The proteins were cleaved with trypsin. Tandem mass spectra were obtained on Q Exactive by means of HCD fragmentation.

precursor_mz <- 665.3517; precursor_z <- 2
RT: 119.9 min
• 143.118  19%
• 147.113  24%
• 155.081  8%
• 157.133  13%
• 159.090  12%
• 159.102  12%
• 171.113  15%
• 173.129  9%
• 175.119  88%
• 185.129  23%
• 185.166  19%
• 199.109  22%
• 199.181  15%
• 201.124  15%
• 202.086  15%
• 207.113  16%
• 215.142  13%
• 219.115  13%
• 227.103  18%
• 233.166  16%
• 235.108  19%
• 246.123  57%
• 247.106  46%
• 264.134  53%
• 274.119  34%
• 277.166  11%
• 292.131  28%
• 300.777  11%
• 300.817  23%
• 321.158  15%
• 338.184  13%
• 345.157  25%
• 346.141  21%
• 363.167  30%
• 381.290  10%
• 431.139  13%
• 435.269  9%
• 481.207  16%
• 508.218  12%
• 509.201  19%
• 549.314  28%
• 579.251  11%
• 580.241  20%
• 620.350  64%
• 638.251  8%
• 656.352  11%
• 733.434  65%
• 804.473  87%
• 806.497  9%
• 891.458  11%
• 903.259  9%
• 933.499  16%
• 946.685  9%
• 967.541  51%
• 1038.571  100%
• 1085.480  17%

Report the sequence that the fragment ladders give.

Precursor neutral mass is 1328.689 Da (m/z 665.3517, charge state 2+).

Starting from water plus a proton (19.018), the y series reads from the C-terminus:
y1 175.119: +156.101 = R
y3 435.269: +260.150 = perhaps F + L/I (order unknown)
y4 549.314: +114.045 = N
y5 620.350: +71.036 = A
y6 733.434: +113.084 = L/I
y7 804.473: +71.039 = A
y8 967.541: +163.068 = Y
y9 1038.571: +71.030 = A
The whole peptide (MH+) lies 291.13 above the last y ion, matching perhaps Q + Y (order unknown)

b ions, from the N-terminus, starting at a proton (1.007):
b2 292.131: +291.124 = perhaps Q + Y (order unknown)
b3 363.167: +71.036 = A

What the steps support is [gap 291.124]AYALAN[gap 260.150]R; they leave the rest open. Any L could be I.

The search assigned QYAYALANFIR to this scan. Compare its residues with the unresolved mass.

291.124 = QY (calculated 291.122)
260.150 = FI (calculated 260.152)
Whole peptide: calculated 1328.688 Da, measured 1328.689.

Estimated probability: 0.99
Identified fragments: 175.119 = y1; 435.269 = y3; 549.314 = y4; 620.350 = y5; 733.434 = y6; 804.473 = y7; 967.541 = y8; 1038.571 = y9; 292.131 = b2; 363.167 = b3; 274.119 = b2-18; 345.157 = b3-18; 346.141 = b3-17; 508.218 = b4-18; 509.201 = b4-17; 579.251 = b5-18; 580.241 = b5-17; 264.134 = a2; 656.352 = prec-18^2; 157.133 = internal-AL-28; 185.129 = internal-AL; 207.113 = internal-YA-28; 235.108 = internal-YA